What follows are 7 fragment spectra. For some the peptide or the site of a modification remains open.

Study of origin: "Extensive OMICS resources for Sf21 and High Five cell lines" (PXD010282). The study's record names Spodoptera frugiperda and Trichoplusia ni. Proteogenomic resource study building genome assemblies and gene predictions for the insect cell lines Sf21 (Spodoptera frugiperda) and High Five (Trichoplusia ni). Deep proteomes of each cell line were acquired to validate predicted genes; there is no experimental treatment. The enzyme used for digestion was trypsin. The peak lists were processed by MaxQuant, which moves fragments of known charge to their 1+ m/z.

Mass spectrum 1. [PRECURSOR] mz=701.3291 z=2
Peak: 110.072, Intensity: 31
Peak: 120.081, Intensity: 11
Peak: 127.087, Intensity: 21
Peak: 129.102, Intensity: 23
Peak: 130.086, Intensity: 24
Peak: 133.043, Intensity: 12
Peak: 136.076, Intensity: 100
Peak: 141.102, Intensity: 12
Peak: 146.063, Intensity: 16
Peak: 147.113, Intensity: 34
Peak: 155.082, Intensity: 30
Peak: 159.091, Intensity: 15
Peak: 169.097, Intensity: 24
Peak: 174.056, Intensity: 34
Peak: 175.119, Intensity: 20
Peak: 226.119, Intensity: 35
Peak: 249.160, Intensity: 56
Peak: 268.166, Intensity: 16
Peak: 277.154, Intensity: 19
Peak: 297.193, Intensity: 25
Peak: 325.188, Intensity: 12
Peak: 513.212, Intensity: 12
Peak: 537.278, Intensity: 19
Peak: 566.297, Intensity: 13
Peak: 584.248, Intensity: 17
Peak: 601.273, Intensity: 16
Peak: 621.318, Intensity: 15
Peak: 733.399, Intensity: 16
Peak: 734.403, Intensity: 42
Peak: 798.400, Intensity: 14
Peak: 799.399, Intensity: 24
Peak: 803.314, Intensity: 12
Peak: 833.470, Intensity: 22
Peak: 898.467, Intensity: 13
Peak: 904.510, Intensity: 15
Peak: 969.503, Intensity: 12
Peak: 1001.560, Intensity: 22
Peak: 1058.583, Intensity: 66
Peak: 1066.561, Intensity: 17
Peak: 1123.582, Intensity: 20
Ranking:
* [+42.0106]-MEC[+57.0215]THLLDNVK 60%
* something unlisted 40%
Observed mass: 1400.644 Da
Peaks accounted for:
Peak: 110.072, Intensity: 31 "imm. H"
Peak: 120.081, Intensity: 11 "?"
Peak: 127.087, Intensity: 21 "?"
Peak: 129.102, Intensity: 23 "y1-H2O"
Peak: 130.086, Intensity: 24 "y1-NH3"
Peak: 133.043, Intensity: 12 "imm. C(cam)"
Peak: 136.076, Intensity: 100 "?"
Peak: 141.102, Intensity: 12 "?"
Peak: 146.063, Intensity: 16 "a1"
Peak: 147.113, Intensity: 34 "y1"
Peak: 155.082, Intensity: 30 "?"
Peak: 159.091, Intensity: 15 "?"
Peak: 169.097, Intensity: 24 "?"
Peak: 174.056, Intensity: 34 "b1"
Peak: 175.119, Intensity: 20 "?"
Peak: 226.119, Intensity: 35 "?"
Peak: 249.160, Intensity: 56 "?"
Peak: 268.166, Intensity: 16 "?"
Peak: 277.154, Intensity: 19 "?"
Peak: 297.193, Intensity: 25 "?"
Peak: 325.188, Intensity: 12 "?"
Peak: 513.212, Intensity: 12 "?"
Peak: 537.278, Intensity: 19 "?"
Peak: 566.297, Intensity: 13 "?"
Peak: 584.248, Intensity: 17 "?"
Peak: 601.273, Intensity: 16 "?"
Peak: 621.318, Intensity: 15 "?"
Peak: 733.399, Intensity: 16 "?"
Peak: 734.403, Intensity: 42 "?"
Peak: 798.400, Intensity: 14 "?"
Peak: 799.399, Intensity: 24 "?"
Peak: 803.314, Intensity: 12 "?"
Peak: 833.470, Intensity: 22 "?"
Peak: 898.467, Intensity: 13 "?"
Peak: 904.510, Intensity: 15 "?"
Peak: 969.503, Intensity: 12 "?"
Peak: 1001.560, Intensity: 22 "?"
Peak: 1058.583, Intensity: 66 "?"
Peak: 1066.561, Intensity: 17 "?"
Peak: 1123.582, Intensity: 20 "?"

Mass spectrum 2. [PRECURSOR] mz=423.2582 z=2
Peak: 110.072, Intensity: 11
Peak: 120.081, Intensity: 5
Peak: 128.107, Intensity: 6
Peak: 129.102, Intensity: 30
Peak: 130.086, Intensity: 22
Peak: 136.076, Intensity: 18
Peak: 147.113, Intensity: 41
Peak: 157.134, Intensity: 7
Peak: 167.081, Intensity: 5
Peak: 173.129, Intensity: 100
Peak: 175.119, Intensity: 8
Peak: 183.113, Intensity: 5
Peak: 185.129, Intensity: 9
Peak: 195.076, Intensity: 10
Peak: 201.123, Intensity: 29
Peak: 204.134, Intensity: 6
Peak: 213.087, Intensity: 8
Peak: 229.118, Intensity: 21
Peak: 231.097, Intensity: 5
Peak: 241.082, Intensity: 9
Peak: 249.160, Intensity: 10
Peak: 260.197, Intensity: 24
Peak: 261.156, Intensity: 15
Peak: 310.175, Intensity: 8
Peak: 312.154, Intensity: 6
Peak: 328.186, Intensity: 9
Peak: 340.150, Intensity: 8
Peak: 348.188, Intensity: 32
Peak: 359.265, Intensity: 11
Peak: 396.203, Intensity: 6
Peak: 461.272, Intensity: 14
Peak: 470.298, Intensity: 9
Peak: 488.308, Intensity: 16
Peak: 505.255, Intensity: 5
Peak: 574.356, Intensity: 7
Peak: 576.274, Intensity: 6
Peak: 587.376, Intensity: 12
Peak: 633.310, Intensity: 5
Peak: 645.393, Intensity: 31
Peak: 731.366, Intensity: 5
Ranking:
* TVALISGGK 99%
Precursor error: +0.0 ppm; Intensity explained: 58%; Backbone bonds with an ion: 7 of 8; Observed mass: 844.502 Da; Stretches of unproven order: T1-V2
Peaks accounted for:
Peak: 110.072, Intensity: 11 "?"
Peak: 120.081, Intensity: 5 "?"
Peak: 128.107, Intensity: 6 "?"
Peak: 129.102, Intensity: 30 "y1-H2O"
Peak: 130.086, Intensity: 22 "y1-NH3"
Peak: 136.076, Intensity: 18 "?"
Peak: 147.113, Intensity: 41 "y1"
Peak: 157.134, Intensity: 7 "AL-CO internal"
Peak: 167.081, Intensity: 5 "?"
Peak: 173.129, Intensity: 100 "a2"
Peak: 175.119, Intensity: 8 "?"
Peak: 183.113, Intensity: 5 "b2-H2O"
Peak: 185.129, Intensity: 9 "AL internal"
Peak: 195.076, Intensity: 10 "?"
Peak: 201.123, Intensity: 29 "b2"
Peak: 204.134, Intensity: 6 "y2"
Peak: 213.087, Intensity: 8 "?"
Peak: 229.118, Intensity: 21 "?"
Peak: 231.097, Intensity: 5 "?"
Peak: 241.082, Intensity: 9 "?"
Peak: 249.160, Intensity: 10 "?"
Peak: 260.197, Intensity: 24 "?"
Peak: 261.156, Intensity: 15 "y3"
Peak: 310.175, Intensity: 8 "?"
Peak: 312.154, Intensity: 6 "?"
Peak: 328.186, Intensity: 9 "?"
Peak: 340.150, Intensity: 8 "?"
Peak: 348.188, Intensity: 32 "y4"
Peak: 359.265, Intensity: 11 "?"
Peak: 396.203, Intensity: 6 "?"
Peak: 461.272, Intensity: 14 "y5"
Peak: 470.298, Intensity: 9 "?"
Peak: 488.308, Intensity: 16 "?"
Peak: 505.255, Intensity: 5 "?"
Peak: 574.356, Intensity: 7 "y6"
Peak: 576.274, Intensity: 6 "?"
Peak: 587.376, Intensity: 12 "?"
Peak: 633.310, Intensity: 5 "?"
Peak: 645.393, Intensity: 31 "y7"
Peak: 731.366, Intensity: 5 "?"

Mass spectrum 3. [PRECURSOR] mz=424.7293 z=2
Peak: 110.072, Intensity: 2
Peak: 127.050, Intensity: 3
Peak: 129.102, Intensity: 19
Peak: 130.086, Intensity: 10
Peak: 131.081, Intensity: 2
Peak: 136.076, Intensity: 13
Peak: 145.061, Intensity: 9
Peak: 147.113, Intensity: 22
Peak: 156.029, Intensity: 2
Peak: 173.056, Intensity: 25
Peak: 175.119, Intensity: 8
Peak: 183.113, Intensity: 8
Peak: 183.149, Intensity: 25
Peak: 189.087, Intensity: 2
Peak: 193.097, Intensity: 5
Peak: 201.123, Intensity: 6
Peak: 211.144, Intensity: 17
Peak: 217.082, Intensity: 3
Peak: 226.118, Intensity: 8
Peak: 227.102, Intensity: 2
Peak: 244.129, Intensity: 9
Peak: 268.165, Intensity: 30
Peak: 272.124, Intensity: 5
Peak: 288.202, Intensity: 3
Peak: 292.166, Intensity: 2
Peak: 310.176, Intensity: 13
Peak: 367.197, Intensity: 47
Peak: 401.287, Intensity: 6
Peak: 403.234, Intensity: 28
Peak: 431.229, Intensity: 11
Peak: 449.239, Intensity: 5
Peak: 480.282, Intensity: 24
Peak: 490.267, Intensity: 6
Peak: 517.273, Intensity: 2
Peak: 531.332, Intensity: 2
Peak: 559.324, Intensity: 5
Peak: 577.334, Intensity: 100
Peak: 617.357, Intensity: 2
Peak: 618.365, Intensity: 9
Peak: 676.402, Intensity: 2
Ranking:
* DGVPLGYK 99%
Precursor error: +0.1 ppm; Intensity explained: 76%; Backbone bonds with an ion: 6 of 7; Observed mass: 847.444 Da; Stretches of unproven order: D1-G2
Peaks accounted for:
Peak: 110.072, Intensity: 2 "?"
Peak: 127.050, Intensity: 3 "?"
Peak: 129.102, Intensity: 19 "y1-H2O"
Peak: 130.086, Intensity: 10 "y1-NH3"
Peak: 131.081, Intensity: 2 "?"
Peak: 136.076, Intensity: 13 "imm. Y"
Peak: 145.061, Intensity: 9 "a2"
Peak: 147.113, Intensity: 22 "y1"
Peak: 156.029, Intensity: 2 "?"
Peak: 173.056, Intensity: 25 "b2"
Peak: 175.119, Intensity: 8 "?"
Peak: 183.113, Intensity: 8 "?"
Peak: 183.149, Intensity: 25 "PL-CO internal"
Peak: 189.087, Intensity: 2 "?"
Peak: 193.097, Intensity: 5 "?"
Peak: 201.123, Intensity: 6 "?"
Peak: 211.144, Intensity: 17 "PL internal"
Peak: 217.082, Intensity: 3 "?"
Peak: 226.118, Intensity: 8 "?"
Peak: 227.102, Intensity: 2 "?"
Peak: 244.129, Intensity: 9 "a3"
Peak: 268.165, Intensity: 30 "PLG internal"
Peak: 272.124, Intensity: 5 "b3"
Peak: 288.202, Intensity: 3 "?"
Peak: 292.166, Intensity: 2 "y2-H2O"
Peak: 310.176, Intensity: 13 "y2"
Peak: 367.197, Intensity: 47 "y3"
Peak: 401.287, Intensity: 6 "?"
Peak: 403.234, Intensity: 28 "?"
Peak: 431.229, Intensity: 11 "PLGY internal"
Peak: 449.239, Intensity: 5 "?"
Peak: 480.282, Intensity: 24 "y4"
Peak: 490.267, Intensity: 6 "?"
Peak: 517.273, Intensity: 2 "?"
Peak: 531.332, Intensity: 2 "?"
Peak: 559.324, Intensity: 5 "?"
Peak: 577.334, Intensity: 100 "y5"
Peak: 617.357, Intensity: 2 "?"
Peak: 618.365, Intensity: 9 "?"
Peak: 676.402, Intensity: 2 "y6"

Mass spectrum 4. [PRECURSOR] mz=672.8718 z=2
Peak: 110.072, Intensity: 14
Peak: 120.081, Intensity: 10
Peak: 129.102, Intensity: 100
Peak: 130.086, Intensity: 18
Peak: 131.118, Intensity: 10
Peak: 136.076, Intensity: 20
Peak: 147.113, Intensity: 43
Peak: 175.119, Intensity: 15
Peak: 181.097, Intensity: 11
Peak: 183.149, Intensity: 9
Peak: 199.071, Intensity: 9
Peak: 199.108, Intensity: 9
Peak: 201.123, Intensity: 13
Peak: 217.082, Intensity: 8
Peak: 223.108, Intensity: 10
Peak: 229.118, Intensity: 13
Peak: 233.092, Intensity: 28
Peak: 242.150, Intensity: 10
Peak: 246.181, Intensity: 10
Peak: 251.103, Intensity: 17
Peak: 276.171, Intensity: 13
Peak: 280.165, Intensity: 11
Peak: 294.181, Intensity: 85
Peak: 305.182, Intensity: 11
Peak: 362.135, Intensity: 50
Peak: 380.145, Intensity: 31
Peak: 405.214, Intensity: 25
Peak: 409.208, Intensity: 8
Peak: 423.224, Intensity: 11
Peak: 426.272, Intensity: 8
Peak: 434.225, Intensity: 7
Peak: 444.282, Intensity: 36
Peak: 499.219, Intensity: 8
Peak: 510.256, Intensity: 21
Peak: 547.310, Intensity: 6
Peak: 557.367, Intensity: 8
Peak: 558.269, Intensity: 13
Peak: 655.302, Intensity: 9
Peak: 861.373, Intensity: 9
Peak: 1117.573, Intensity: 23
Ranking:
* KVAEELQIESAK 90%
Precursor error: -0.4 ppm; Intensity explained: 29%; Backbone bonds with an ion: 5 of 11; Observed mass: 1343.729 Da; Stretches of unproven order: K1-V2, A3-Q7, S10-A11
Peaks accounted for:
Peak: 110.072, Intensity: 14 "?"
Peak: 120.081, Intensity: 10 "?"
Peak: 129.102, Intensity: 100 "y1-H2O"
Peak: 130.086, Intensity: 18 "y1-NH3"
Peak: 131.118, Intensity: 10 "?"
Peak: 136.076, Intensity: 20 "?"
Peak: 147.113, Intensity: 43 "y1"
Peak: 175.119, Intensity: 15 "?"
Peak: 181.097, Intensity: 11 "?"
Peak: 183.149, Intensity: 9 "?"
Peak: 199.071, Intensity: 9 "?"
Peak: 199.108, Intensity: 9 "?"
Peak: 201.123, Intensity: 13 "y2-NH3"
Peak: 217.082, Intensity: 8 "?"
Peak: 223.108, Intensity: 10 "?"
Peak: 229.118, Intensity: 13 "?"
Peak: 233.092, Intensity: 28 "?"
Peak: 242.150, Intensity: 10 "?"
Peak: 246.181, Intensity: 10 "?"
Peak: 251.103, Intensity: 17 "?"
Peak: 276.171, Intensity: 13 "?"
Peak: 280.165, Intensity: 11 "?"
Peak: 294.181, Intensity: 85 "?"
Peak: 305.182, Intensity: 11 "y3"
Peak: 362.135, Intensity: 50 "?"
Peak: 380.145, Intensity: 31 "?"
Peak: 405.214, Intensity: 25 "?"
Peak: 409.208, Intensity: 8 "?"
Peak: 423.224, Intensity: 11 "?"
Peak: 426.272, Intensity: 8 "?"
Peak: 434.225, Intensity: 7 "y4"
Peak: 444.282, Intensity: 36 "?"
Peak: 499.219, Intensity: 8 "?"
Peak: 510.256, Intensity: 21 "?"
Peak: 547.310, Intensity: 6 "y5"
Peak: 557.367, Intensity: 8 "?"
Peak: 558.269, Intensity: 13 "?"
Peak: 655.302, Intensity: 9 "?"
Peak: 861.373, Intensity: 9 "?"
Peak: 1117.573, Intensity: 23 "y10"

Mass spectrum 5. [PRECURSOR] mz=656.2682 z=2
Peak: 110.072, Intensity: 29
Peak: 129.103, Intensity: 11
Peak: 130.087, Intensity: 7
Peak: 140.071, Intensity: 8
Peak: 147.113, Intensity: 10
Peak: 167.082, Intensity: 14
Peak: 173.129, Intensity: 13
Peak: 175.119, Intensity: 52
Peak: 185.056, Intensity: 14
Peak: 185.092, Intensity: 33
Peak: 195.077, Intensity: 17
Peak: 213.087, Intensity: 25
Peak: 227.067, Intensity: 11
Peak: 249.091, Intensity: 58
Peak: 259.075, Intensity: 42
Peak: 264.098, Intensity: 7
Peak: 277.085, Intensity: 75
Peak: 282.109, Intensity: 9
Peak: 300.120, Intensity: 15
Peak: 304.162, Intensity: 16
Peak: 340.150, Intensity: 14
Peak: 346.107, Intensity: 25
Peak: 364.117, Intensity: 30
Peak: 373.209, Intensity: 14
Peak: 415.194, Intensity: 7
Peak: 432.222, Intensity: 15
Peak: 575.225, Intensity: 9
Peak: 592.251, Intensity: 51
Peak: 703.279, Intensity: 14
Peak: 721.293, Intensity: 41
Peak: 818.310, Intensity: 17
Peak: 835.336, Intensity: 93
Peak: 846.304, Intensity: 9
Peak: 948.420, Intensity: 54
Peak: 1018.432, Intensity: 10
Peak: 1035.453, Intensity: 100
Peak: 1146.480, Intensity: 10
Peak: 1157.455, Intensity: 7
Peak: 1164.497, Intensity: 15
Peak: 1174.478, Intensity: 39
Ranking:
* M[+15.9949]ESLNEC[+57.0215]QER 99%
Precursor error: -1.0 ppm; Intensity explained: 74%; Backbone bonds with an ion: 9 of 9; Observed mass: 1310.522 Da; Stretches of unproven order: none
Peaks accounted for:
Peak: 110.072, Intensity: 29 "?"
Peak: 129.103, Intensity: 11 "?"
Peak: 130.087, Intensity: 7 "?"
Peak: 140.071, Intensity: 8 "?"
Peak: 147.113, Intensity: 10 "?"
Peak: 167.082, Intensity: 14 "?"
Peak: 173.129, Intensity: 13 "?"
Peak: 175.119, Intensity: 52 "y1"
Peak: 185.056, Intensity: 14 "?"
Peak: 185.092, Intensity: 33 "?"
Peak: 195.077, Intensity: 17 "?"
Peak: 213.087, Intensity: 25 "b2-CH4SO"
Peak: 227.067, Intensity: 11 "?"
Peak: 249.091, Intensity: 58 "a2"
Peak: 259.075, Intensity: 42 "b2-H2O"
Peak: 264.098, Intensity: 7 "?"
Peak: 277.085, Intensity: 75 "b2"
Peak: 282.109, Intensity: 9 "?"
Peak: 300.120, Intensity: 15 "b3-CH4SO"
Peak: 304.162, Intensity: 16 "y2"
Peak: 340.150, Intensity: 14 "?"
Peak: 346.107, Intensity: 25 "b3-H2O"
Peak: 364.117, Intensity: 30 "b3"
Peak: 373.209, Intensity: 14 "?"
Peak: 415.194, Intensity: 7 "y3-NH3"
Peak: 432.222, Intensity: 15 "y3"
Peak: 575.225, Intensity: 9 "y4-NH3"
Peak: 592.251, Intensity: 51 "y4"
Peak: 703.279, Intensity: 14 "y5-H2O"
Peak: 721.293, Intensity: 41 "y5"
Peak: 818.310, Intensity: 17 "y6-NH3"
Peak: 835.336, Intensity: 93 "y6"
Peak: 846.304, Intensity: 9 "?"
Peak: 948.420, Intensity: 54 "y7"
Peak: 1018.432, Intensity: 10 "y8-NH3"
Peak: 1035.453, Intensity: 100 "y8"
Peak: 1146.480, Intensity: 10 "y9-H2O"
Peak: 1157.455, Intensity: 7 "?"
Peak: 1164.497, Intensity: 15 "y9"
Peak: 1174.478, Intensity: 39 "?"

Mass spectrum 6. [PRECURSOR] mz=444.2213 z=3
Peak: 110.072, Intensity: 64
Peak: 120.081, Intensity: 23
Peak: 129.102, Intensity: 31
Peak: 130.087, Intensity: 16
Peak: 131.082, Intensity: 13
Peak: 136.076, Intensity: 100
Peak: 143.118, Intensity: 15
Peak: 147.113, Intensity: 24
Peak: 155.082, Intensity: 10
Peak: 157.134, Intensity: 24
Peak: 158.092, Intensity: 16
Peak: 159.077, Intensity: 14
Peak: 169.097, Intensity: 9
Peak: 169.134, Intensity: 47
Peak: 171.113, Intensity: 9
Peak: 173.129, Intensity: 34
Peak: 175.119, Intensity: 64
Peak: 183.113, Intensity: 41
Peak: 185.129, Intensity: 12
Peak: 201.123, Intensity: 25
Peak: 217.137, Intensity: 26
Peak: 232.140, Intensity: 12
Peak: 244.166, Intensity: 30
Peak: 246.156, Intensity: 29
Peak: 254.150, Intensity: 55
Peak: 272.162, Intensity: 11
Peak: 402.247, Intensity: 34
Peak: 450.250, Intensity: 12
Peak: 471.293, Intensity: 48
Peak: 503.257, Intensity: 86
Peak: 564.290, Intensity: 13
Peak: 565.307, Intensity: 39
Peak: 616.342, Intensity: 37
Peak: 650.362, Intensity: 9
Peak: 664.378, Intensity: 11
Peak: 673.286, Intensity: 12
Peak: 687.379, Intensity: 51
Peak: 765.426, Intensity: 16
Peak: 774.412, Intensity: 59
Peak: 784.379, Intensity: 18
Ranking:
* NDAQHTVYGIGR 99%
Precursor error: -0.4 ppm; Intensity explained: 30%; Backbone bonds with an ion: 6 of 11; Observed mass: 1329.642 Da; Stretches of unproven order: N1-H5, G9-I10
Peaks accounted for:
Peak: 110.072, Intensity: 64 "imm. H"
Peak: 120.081, Intensity: 23 "?"
Peak: 129.102, Intensity: 31 "?"
Peak: 130.087, Intensity: 16 "?"
Peak: 131.082, Intensity: 13 "?"
Peak: 136.076, Intensity: 100 "imm. Y"
Peak: 143.118, Intensity: 15 "?"
Peak: 147.113, Intensity: 24 "?"
Peak: 155.082, Intensity: 10 "?"
Peak: 157.134, Intensity: 24 "?"
Peak: 158.092, Intensity: 16 "y1-NH3"
Peak: 159.077, Intensity: 14 "?"
Peak: 169.097, Intensity: 9 "?"
Peak: 169.134, Intensity: 47 "?"
Peak: 171.113, Intensity: 9 "?"
Peak: 173.129, Intensity: 34 "?"
Peak: 175.119, Intensity: 64 "y1"
Peak: 183.113, Intensity: 41 "?"
Peak: 185.129, Intensity: 12 "?"
Peak: 201.123, Intensity: 25 "?"
Peak: 217.137, Intensity: 26 "?"
Peak: 232.140, Intensity: 12 "y2"
Peak: 244.166, Intensity: 30 "?"
Peak: 246.156, Intensity: 29 "?"
Peak: 254.150, Intensity: 55 "?"
Peak: 272.162, Intensity: 11 "?"
Peak: 402.247, Intensity: 34 "y4"
Peak: 450.250, Intensity: 12 "?"
Peak: 471.293, Intensity: 48 "?"
Peak: 503.257, Intensity: 86 "?"
Peak: 564.290, Intensity: 13 "?"
Peak: 565.307, Intensity: 39 "y5"
Peak: 616.342, Intensity: 37 "?"
Peak: 650.362, Intensity: 9 "?"
Peak: 664.378, Intensity: 11 "y6"
Peak: 673.286, Intensity: 12 "?"
Peak: 687.379, Intensity: 51 "?"
Peak: 765.426, Intensity: 16 "y7"
Peak: 774.412, Intensity: 59 "?"
Peak: 784.379, Intensity: 18 "?"

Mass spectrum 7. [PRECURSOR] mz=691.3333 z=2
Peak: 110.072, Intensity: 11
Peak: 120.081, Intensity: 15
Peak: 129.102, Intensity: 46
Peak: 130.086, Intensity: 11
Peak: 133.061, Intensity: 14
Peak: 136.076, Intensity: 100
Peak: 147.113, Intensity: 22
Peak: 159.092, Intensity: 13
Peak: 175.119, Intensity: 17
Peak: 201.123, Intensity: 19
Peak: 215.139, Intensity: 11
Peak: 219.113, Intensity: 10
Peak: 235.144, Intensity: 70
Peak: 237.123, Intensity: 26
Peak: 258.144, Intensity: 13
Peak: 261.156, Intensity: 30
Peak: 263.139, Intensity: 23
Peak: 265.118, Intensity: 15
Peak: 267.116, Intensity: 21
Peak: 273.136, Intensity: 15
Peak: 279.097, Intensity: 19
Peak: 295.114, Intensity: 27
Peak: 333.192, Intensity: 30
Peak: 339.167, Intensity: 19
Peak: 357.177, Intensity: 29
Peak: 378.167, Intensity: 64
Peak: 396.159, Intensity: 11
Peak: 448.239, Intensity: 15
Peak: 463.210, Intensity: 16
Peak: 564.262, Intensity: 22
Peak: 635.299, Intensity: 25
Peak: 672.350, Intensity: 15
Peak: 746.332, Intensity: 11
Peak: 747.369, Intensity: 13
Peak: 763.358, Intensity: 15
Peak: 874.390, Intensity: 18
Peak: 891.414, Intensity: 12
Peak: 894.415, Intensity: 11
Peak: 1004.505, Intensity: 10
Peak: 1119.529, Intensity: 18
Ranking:
* VYDIQQATSDNK 99%
Precursor error: -0.1 ppm; Intensity explained: 64%; Backbone bonds with an ion: 9 of 11; Observed mass: 1380.652 Da; Stretches of unproven order: V1-Y2, S9-D10
Peaks accounted for:
Peak: 110.072, Intensity: 11 "?"
Peak: 120.081, Intensity: 15 "?"
Peak: 129.102, Intensity: 46 "y1-H2O"
Peak: 130.086, Intensity: 11 "y1-NH3"
Peak: 133.061, Intensity: 14 "?"
Peak: 136.076, Intensity: 100 "imm. Y"
Peak: 147.113, Intensity: 22 "y1"
Peak: 159.092, Intensity: 13 "?"
Peak: 175.119, Intensity: 17 "?"
Peak: 201.123, Intensity: 19 "?"
Peak: 215.139, Intensity: 11 "?"
Peak: 219.113, Intensity: 10 "?"
Peak: 235.144, Intensity: 70 "a2"
Peak: 237.123, Intensity: 26 "?"
Peak: 258.144, Intensity: 13 "?"
Peak: 261.156, Intensity: 30 "y2"
Peak: 263.139, Intensity: 23 "b2"
Peak: 265.118, Intensity: 15 "?"
Peak: 267.116, Intensity: 21 "?"
Peak: 273.136, Intensity: 15 "?"
Peak: 279.097, Intensity: 19 "YD internal"
Peak: 295.114, Intensity: 27 "?"
Peak: 333.192, Intensity: 30 "?"
Peak: 339.167, Intensity: 19 "?"
Peak: 357.177, Intensity: 29 "DIQ internal"
Peak: 378.167, Intensity: 64 "b3"
Peak: 396.159, Intensity: 11 "?"
Peak: 448.239, Intensity: 15 "?"
Peak: 463.210, Intensity: 16 "y4"
Peak: 564.262, Intensity: 22 "y5"
Peak: 635.299, Intensity: 25 "y6"
Peak: 672.350, Intensity: 15 "?"
Peak: 746.332, Intensity: 11 "y7-NH3"
Peak: 747.369, Intensity: 13 "b6"
Peak: 763.358, Intensity: 15 "y7"
Peak: 874.390, Intensity: 18 "y8-NH3"
Peak: 891.414, Intensity: 12 "y8"
Peak: 894.415, Intensity: 11 "?"
Peak: 1004.505, Intensity: 10 "y9"
Peak: 1119.529, Intensity: 18 "y10"